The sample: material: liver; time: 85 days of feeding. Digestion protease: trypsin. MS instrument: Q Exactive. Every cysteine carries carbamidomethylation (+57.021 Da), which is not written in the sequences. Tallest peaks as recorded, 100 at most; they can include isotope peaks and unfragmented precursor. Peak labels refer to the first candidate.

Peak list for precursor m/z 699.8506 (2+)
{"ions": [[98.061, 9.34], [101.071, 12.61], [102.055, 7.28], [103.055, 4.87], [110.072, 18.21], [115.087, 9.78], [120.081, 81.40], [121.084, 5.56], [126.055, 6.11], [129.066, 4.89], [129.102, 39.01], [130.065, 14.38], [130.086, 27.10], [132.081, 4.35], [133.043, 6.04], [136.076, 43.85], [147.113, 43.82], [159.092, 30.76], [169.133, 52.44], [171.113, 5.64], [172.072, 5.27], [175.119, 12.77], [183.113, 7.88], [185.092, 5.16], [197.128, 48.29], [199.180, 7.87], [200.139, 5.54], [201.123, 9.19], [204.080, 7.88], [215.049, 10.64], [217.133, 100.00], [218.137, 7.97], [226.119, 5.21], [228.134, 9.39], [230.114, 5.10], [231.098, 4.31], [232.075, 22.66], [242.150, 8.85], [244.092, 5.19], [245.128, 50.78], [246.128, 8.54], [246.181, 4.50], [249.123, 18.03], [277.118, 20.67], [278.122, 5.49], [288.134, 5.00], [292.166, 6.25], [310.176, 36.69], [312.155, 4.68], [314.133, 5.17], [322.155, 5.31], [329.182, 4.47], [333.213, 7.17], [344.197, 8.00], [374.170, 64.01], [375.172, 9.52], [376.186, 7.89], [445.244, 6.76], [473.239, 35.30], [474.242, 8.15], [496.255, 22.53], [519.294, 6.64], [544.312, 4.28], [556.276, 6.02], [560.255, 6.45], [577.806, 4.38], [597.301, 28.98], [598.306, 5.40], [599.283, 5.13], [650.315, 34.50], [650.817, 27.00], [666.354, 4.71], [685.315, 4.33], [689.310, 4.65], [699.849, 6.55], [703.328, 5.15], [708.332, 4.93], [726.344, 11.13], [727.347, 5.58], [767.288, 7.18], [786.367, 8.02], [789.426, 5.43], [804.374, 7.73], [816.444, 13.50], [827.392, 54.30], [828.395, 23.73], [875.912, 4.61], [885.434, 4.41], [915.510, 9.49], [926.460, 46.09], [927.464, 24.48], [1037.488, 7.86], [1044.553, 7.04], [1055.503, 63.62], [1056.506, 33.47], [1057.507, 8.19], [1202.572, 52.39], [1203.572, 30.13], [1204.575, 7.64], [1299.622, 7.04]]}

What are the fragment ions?
217.133: internal PF-CO
120.081: immonium F
374.170: internal PFE
1055.503: y8
827.392: y6
169.133: a2
1202.572: y9
245.128: internal PF
197.128: b2
926.460: y7
136.076: immonium Y
147.113: y1
129.102: y1-H2O
310.176: y2
473.239: b4
650.315: y10^2+
1056.506: y8 isotope
159.092: immonium W
1203.572: y9 isotope
597.301: y4
130.086: y1-NH3
650.817: y10^2+ isotope
927.464: y7 isotope
828.395: y6 isotope
496.255: y3
277.118: internal FE
249.123: internal FE-CO
726.344: y5
375.172: internal PFE isotope
201.123: internal VT
1057.507: y8 2nd isotope
474.242: b4 isotope
344.197: b3
218.137: internal PF-CO isotope
376.186: internal FEV
183.113: internal VT-H2O
1037.488: y8-H2O
1204.575: y9 2nd isotope
102.055: immonium E
1299.622: y10
445.244: a4
699.849: precursor^2+
292.166: y2-H2O
727.347: y5 isotope
121.084: immonium F isotope
278.122: internal FE isotope
598.306: y4 isotope
703.328: internal PFEVTE
288.134: internal TW
708.332: y5-H2O
885.434: b8-H2O
231.098: internal TE

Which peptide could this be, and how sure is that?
{"VPFEVTETWYK": 0.99}